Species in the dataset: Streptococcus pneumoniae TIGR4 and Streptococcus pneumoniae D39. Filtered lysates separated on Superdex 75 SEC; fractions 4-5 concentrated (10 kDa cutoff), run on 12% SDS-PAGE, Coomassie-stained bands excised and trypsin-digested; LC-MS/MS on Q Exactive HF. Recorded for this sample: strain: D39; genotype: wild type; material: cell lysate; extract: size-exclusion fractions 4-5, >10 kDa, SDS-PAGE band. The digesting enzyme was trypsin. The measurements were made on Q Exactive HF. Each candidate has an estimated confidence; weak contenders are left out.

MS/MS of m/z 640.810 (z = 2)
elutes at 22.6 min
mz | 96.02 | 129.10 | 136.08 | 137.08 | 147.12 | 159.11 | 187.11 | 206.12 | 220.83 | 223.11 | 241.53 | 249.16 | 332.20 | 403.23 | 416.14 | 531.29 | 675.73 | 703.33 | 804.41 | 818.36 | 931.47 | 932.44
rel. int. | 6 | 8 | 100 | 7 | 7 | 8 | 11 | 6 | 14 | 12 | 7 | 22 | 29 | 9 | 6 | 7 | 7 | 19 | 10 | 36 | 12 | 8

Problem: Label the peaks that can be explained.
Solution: y(1)+ +K (147.12); y(3)+ +GQ (332.20); y(4)+ +A (403.23); y(5)+ +Q (531.29); y(7)+ +GD (703.33); y(8)+ +D (818.36); b(2)+ +VS (187.11); y(1)-H2O+ (129.10); a(2)+ (159.11); internal DGDQ (416.14); Y immonium (136.08)

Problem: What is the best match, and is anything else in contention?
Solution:
* VSYIDGDQAGQK, probability 0.99